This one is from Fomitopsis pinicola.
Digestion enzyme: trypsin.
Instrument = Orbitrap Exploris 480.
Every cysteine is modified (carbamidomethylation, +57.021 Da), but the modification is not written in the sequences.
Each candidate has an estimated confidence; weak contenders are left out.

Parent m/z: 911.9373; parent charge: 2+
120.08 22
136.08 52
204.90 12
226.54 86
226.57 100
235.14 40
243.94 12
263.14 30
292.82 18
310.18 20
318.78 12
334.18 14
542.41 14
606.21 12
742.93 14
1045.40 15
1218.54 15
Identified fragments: 136.08 immonium Y | 235.14 a2 | 263.14 b2 | 310.18 y2 | 334.18 b3 | 1218.54 y10
What it could be:
#1 YVAASLCAYELSGQKY (0.85)
Modified residues: only the fixed ones | Precursor error: -0.4 ppm | Matched intensity: 35% | Backbone bonds with an ion: 4 of 15 | Precursor neutral mass: 1821.860 Da | Cleavage: one end was not made by the enzyme